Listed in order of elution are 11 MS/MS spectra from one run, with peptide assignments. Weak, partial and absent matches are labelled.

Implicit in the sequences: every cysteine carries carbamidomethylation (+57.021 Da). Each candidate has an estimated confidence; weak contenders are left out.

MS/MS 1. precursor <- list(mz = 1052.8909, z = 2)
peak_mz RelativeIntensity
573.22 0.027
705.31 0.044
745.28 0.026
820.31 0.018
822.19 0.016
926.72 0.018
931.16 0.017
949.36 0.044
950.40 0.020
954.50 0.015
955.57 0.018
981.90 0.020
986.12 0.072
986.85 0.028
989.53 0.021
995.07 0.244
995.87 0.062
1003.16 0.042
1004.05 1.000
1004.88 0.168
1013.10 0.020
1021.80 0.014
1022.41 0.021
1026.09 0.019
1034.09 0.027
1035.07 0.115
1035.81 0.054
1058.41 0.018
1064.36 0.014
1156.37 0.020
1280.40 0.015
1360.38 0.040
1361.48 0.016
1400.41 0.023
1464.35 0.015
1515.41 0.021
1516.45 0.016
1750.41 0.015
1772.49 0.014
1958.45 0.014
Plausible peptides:
- PGVTSTSDS[Phospho]EDEDDQEGEK | 80%
- PGVTSTS[Phospho]DSEDEDDQEGEK | 10%
Positional isomers that this scan does not fully resolve.
Fragment ions (first sequence):
y6 705.31
y7 820.31
y8 949.36
y11 1360.38
b8 745.28
b11 1156.37
b13 1400.41
b14 1515.41
y5-NH3 573.22
y18-H2O(2+) 995.07
b11-H3PO4 1058.41
prec-H3PO4(2+) 1004.05
y8 isotope 950.40
y11 isotope 1361.48
b14 isotope 1516.45

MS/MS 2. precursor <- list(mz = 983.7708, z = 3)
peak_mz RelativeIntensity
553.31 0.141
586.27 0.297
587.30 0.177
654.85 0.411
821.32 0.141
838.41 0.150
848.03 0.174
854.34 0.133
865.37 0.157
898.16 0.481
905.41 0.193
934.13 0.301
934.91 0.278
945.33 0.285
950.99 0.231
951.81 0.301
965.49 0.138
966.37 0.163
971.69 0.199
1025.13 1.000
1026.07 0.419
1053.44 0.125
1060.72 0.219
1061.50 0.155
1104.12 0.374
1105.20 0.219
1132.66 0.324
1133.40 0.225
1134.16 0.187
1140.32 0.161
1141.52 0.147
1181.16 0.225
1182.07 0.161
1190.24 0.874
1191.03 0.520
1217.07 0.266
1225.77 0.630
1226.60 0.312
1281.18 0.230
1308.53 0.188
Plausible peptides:
- EELQAN[Deamidated]GSAPAADKEEPASGSAAT[Phospho]PAAAEK | 90%
Share of listed intensity explained: 56%; Stretches of unproven order: L3-Q4, P10-D13, K14-E16, P17-S19, G20-A22, A23-T24, P25-K30
Fragment ions:
y6 586.27
y8 838.41
y11 1053.44
y14 1308.53
y14(2+) 654.85
y17(2+) 848.03
y21(2+) 1025.13
y22(2+) 1060.72
y23(2+) 1104.12
y24(2+) 1132.66
y25(2+) 1190.24
y26(2+) 1225.77
y28(3+) 898.16
y25-H2O(2+) 1181.16
b5-H2O 553.31
b24-H3PO4(2+) 1133.40
b16(2+) or y8-NH3 821.32
y18(2+) or b18(2+) 905.41
y12 or b12 1140.32

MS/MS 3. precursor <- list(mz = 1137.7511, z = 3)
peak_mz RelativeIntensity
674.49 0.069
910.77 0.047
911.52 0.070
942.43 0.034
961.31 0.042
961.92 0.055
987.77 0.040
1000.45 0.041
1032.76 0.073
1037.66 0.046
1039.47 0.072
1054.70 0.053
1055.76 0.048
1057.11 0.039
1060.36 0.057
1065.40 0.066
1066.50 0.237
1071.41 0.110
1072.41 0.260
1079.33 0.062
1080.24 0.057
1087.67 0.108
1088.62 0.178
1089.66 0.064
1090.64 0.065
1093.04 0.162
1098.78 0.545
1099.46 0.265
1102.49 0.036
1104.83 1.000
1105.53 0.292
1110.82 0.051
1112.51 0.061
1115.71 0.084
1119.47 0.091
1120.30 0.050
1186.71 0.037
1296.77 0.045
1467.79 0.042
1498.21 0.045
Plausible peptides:
- T[Phospho]PTPLMANDSTETSEAGEEEEDHEGDS[Phospho]ENK with an M+2 precursor | 20%
- TPT[Phospho]PLMANDSTETSEAGEEEEDHEGDS[Phospho]ENK with an M+2 precursor | 15%
Positional isomers that this scan does not fully resolve.
Fragment ions (first sequence):
y16(2+) 942.43
y20-H3PO4(2+) 1102.49
prec-H3PO4(3+) 1104.83

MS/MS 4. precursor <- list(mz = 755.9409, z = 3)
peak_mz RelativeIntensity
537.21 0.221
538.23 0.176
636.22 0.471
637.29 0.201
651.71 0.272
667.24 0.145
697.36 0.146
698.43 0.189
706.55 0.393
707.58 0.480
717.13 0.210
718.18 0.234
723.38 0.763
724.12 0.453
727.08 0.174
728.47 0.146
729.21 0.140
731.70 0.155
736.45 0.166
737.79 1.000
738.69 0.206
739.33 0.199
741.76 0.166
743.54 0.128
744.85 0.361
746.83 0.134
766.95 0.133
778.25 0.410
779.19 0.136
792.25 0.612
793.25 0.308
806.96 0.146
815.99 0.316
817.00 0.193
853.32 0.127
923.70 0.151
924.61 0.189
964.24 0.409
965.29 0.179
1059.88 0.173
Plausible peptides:
- DYEEVGVDS[Phospho]VEGEGEEEGEE | 90%
Share of listed intensity explained: 43%; Stretches of unproven order: D1-E4, G6-V7, D8-E11, G12-E13, G14-E19
Fragment ions:
y7 778.25
y9 964.24
b4 537.21
b5 636.22
b7 792.25
b11(2+) 651.71
b13(2+) 744.85
b19(2+) 1059.88
b16-H3PO4(2+) 853.32
prec-H3PO4(3+) 723.38
b5 isotope 637.29
y7 isotope 779.19
b7 isotope 793.25
y9 isotope 965.29

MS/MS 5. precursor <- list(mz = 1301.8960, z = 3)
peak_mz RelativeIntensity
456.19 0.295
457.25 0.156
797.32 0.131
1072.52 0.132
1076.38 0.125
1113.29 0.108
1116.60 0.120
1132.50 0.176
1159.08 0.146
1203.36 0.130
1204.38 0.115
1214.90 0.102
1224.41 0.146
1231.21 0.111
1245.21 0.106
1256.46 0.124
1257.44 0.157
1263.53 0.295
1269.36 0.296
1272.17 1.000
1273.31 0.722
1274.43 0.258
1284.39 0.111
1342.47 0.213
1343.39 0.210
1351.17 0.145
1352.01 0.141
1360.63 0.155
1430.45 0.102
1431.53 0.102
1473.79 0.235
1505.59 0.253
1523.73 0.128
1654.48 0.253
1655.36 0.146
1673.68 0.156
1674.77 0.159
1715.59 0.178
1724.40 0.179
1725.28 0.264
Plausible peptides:
- VVETQWDVSSAASPESPEECARPEEPAS[Phospho]PEDPPSR with an M+1 precursor | 75%
- VVETQWDVSSAASPES[Phospho]PEECARPEEPASPEDPPSR with an M+1 precursor | 15%
Positional isomers that this scan does not fully resolve.
Fragment ions (first sequence):
y4 456.19
y7 797.32
y10 1132.50
y22(2+) 1272.17
y24(2+) 1351.17
y26(2+) 1430.45
y27(2+) 1473.79
b13 1360.63
b23(2+) 1257.44
b31(2+) 1724.40
y20(2+) or y31(3+) 1159.08
b16 or y30(2+) 1673.68

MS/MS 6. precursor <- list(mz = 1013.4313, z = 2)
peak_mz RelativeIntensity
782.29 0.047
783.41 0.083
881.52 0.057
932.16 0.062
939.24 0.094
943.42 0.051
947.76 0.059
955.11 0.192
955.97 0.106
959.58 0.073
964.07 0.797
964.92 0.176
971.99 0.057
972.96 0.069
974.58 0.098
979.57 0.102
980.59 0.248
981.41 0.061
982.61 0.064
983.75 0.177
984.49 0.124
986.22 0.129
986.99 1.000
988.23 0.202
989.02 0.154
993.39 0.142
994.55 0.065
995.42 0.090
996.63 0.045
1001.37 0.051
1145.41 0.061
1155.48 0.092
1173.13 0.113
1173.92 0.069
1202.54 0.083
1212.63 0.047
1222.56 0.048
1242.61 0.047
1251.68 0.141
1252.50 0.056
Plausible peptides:
- S[Phospho]PPEM[Oxidation]LESDCPSPLELK with an M+1 precursor | 50%
Fragment ions:
y7 783.41
y8 943.42
y10 1145.41
b7-H3PO4 782.29
b9-H3PO4 984.49
prec-H3PO4(2+) 964.07

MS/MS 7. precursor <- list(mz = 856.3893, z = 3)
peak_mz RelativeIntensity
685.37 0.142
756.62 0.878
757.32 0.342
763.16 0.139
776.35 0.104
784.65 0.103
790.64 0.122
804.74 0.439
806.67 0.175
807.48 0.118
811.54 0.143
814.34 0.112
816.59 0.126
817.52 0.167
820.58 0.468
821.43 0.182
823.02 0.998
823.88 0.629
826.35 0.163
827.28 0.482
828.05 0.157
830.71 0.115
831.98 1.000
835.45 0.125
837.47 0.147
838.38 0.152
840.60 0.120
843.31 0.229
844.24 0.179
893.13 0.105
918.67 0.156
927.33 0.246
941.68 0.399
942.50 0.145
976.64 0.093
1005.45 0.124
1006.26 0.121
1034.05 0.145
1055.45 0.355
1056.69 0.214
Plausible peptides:
- TQDGVALEIQPLNSQEGLDS[Phospho]EDK with an M+1 precursor | 40%
- TQDGVALEIQPLN[Deamidated]SQEGLDS[Phospho]EDK | 15%
- TQDGVALEIQPLNS[Phospho]QEGLDSEDK with an M+1 precursor | 10%
Fragment ions (first sequence):
y7 843.31
y13(2+) 756.62
y14(2+) 820.58
y16(2+) 941.68
b7 685.37
b8 814.34
b9 927.33
b10 1055.45
prec-H3PO4(3+) 823.02

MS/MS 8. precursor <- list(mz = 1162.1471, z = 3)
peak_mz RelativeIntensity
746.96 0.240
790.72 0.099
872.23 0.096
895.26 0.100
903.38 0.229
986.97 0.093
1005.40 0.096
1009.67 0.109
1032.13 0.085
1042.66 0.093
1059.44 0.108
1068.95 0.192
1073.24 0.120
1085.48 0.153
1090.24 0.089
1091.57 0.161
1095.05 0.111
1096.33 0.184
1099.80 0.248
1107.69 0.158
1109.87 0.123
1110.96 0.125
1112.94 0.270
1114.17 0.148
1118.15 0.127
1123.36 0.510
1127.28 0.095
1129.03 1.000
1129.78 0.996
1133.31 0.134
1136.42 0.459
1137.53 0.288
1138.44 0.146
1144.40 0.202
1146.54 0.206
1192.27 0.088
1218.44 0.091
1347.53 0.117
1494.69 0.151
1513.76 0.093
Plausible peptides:
- SEGFELYNNSAQN[Deamidated]GS[Phospho]PESPQMPWTEYSEPK | 40%
Fragment ions:
y9 1136.42
y12(2+) 746.96
y15(2+) 903.38
y16(2+) 986.97
y18(2+) 1073.24
b20(2+) 1109.87
b14-H2O 1494.69
y20-H3PO4(2+) or b10-H2O 1123.36
prec-H3PO4(3+) 1129.78
y9 isotope 1137.53

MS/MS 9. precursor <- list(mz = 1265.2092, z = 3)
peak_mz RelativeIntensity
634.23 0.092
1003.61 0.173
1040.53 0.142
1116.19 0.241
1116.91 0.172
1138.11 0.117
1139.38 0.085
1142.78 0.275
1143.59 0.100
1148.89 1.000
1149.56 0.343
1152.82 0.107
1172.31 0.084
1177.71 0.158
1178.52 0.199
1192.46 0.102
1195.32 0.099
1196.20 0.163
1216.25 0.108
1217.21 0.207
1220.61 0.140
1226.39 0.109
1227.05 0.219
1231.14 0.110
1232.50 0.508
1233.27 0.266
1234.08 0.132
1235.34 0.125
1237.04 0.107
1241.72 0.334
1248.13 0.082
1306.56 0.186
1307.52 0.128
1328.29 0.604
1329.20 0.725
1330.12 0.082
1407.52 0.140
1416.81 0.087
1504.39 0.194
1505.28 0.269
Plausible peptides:
- DFS[Phospho]PGDSPPGTPPASPLSSAWHAFPEEDSDSPQFR with an M+1 precursor | 50%
- DFSPGDS[Phospho]PPGTPPASPLSSAWHAFPEEDSDSPQFR with an M+1 precursor | 40%
Positional isomers that this scan does not fully resolve.
Fragment ions (first sequence):
y5 634.23
y11 1306.56
y17(2+) 1003.61
y22(2+) 1231.14
y24(2+) 1328.29
y26(2+) 1407.52
y28(2+) 1504.39
y33(3+) 1177.71
y10-NH3 1192.46
b11-H3PO4 1040.53
b24-H3PO4(2+) or y21(2+) 1195.32
b12 or b24-H2O(2+) 1235.34
prec-H3PO4(3+) 1232.50
y11 isotope 1307.52

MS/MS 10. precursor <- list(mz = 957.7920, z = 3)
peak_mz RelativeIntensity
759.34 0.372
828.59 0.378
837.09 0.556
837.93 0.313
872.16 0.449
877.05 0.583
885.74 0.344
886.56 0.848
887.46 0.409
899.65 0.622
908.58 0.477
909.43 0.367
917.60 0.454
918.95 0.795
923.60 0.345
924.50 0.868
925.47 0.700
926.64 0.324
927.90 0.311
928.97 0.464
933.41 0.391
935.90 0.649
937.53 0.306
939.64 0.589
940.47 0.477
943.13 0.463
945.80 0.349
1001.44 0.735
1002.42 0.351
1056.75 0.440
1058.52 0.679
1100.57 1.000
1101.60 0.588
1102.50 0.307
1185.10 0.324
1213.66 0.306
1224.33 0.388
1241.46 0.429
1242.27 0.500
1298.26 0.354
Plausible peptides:
- RLSNGS[Phospho]IDSTDDTSQIVELQELLEK with an M+1 precursor | 30%
- RLS[Phospho]NGSIDSTDDTSQIVELQELLEK with an M+1 precursor | 25%
- RLSNGSIDS[Phospho]TDDTSQIVELQELLEK with an M+1 precursor | 15%
- RLSNGSIDSTDDTS[Phospho]QIVELQELLEK with an M+1 precursor | 10%
Positional isomers that this scan does not fully resolve.
Fragment ions (first sequence):
y6 759.34
y8 1001.44
y9 1100.57
y10 1213.66
b16(2+) 885.74
b19(2+) 1056.75
b21(2+) 1185.10
b22(2+) 1241.46
b23(2+) 1298.26
y8 isotope 1002.42
y9 isotope 1101.60

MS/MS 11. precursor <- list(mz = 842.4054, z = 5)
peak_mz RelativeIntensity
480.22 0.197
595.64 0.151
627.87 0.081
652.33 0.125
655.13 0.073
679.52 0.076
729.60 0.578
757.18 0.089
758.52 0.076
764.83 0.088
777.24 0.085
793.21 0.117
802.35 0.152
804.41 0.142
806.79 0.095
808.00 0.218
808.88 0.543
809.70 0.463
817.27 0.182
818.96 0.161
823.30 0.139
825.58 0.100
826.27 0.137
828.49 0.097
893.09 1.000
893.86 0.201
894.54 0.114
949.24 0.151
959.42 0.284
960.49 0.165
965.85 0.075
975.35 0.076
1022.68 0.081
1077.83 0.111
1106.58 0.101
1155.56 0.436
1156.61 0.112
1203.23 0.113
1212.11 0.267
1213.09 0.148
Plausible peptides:
- SQQQKPEEEAVSSSQS[Phospho]PTATEIPGPLGSGLM[Oxidation]PPLPFFNK with an M+1 precursor | 30%
- SQQQKPEEEAVS[Phospho]SSQSPTATEIPGPLGSGLM[Oxidation]PPLPFFNK with an M+1 precursor | 5%
- SQQQKPEEEAVSSS[Phospho]QSPTATEIPGPLGSGLM[Oxidation]PPLPFFNK with an M+1 precursor | 5%
- SQQQKPEEEAVSS[Phospho]SQSPTATEIPGPLGSGLM[Oxidation]PPLPFFNK with an M+1 precursor | 5%
Positional isomers that this scan does not fully resolve.
Fragment ions (first sequence):
y5 652.33
y8 959.42
y8(2+) 480.22
y9 1106.58
y17(2+) 893.09
b7 826.27
b11(2+) 627.87
b22(2+) 1212.11
b6-H2O 679.52
b10 or b21(2+) 1155.56
y8 isotope 960.49

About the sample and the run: Material from Mus musculus was analysed. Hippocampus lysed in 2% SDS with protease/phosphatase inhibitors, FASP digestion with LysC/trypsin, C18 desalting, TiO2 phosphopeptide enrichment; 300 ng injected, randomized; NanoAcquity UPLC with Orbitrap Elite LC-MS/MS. Experimental condition: material: hippocampus; time: 9 months of age; extract: TiO2-enriched phosphopeptides. Proteolysis: trypsin. How were the spectra acquired? On LTQ Orbitrap Elite, using CID. Fragments were measured at unit resolution, so match them within 0.5 m/z.